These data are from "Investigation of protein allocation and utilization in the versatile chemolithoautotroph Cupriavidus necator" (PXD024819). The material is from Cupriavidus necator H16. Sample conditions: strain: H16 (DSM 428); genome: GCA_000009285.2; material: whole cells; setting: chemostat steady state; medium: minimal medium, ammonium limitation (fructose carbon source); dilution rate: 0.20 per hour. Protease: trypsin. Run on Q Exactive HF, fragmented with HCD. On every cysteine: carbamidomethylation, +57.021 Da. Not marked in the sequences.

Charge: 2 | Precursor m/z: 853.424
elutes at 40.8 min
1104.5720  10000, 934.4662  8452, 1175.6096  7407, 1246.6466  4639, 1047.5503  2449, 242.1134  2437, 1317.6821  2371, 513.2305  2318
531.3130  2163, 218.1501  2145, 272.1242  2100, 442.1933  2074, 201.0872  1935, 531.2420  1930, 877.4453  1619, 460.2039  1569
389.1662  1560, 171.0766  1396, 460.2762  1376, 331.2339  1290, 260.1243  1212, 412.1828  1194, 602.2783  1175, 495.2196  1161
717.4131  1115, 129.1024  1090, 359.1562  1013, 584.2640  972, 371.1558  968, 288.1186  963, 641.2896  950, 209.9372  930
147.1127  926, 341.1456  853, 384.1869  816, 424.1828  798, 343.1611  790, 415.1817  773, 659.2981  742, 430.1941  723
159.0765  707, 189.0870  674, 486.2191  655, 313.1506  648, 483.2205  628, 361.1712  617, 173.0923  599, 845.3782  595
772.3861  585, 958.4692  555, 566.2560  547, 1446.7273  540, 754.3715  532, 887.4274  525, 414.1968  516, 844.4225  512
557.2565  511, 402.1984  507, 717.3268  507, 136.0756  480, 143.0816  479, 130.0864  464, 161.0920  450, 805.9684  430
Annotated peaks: y_1 +K = 147.1127 | y_2 +A = 218.1501 | y_3 +I = 331.2339 | y_4 +E = 460.2762 | y_5 +A = 531.3130 | y_7 +SV = 717.4131 | y_8 +C = 877.4453 | y_9 +G = 934.4662 | y_10 +L = 1047.5503 | y_11 +G = 1104.5720 | y_12 +A = 1175.6096 | y_13 +A = 1246.6466 | y_14 +A = 1317.6821 | y_15 +E = 1446.7273 | b_2 +TS = 189.0870 | b_3 +A = 260.1243 | b_4 +E = 389.1662 | b_5 +A = 460.2039 | b_6 +A = 531.2420 | b_7 +A = 602.2783 | b_8 +G = 659.2981 | b_9 +L = 772.3861 | y_1-H2O = 129.1024 | y_1-NH3 = 130.0864 | b_2-H2O = 171.0766 | b_3-H2O = 242.1134 | b_4-H2O = 371.1558 | b_5-H2O = 442.1933 | b_6-H2O = 513.2305 | b_7-H2O = 584.2640 | b_8-H2O = 641.2896 | b_9-H2O = 754.3715 | a_2 = 161.0920 | a_4 = 361.1712 | p-H2O^2 = 844.4225 | int(AA) = 143.0816 | int(SA) = 159.0765 | int(AE-CO) = 173.0923 | int(AE) = 201.0872 | int(AEA) = 272.1242 | int(SAE) = 288.1186 | int(AEAA) = 343.1611 | int(SAEA) = 359.1562
Putative peptide: TSAEAAAGLGCSVAEIAK
Conf.: 99%
Modifications: only the fixed ones
Elemental formula: C70H120N20O27S
Calculated mass: 1704.8352 Da
Precursor neutral mass: 1704.833 Da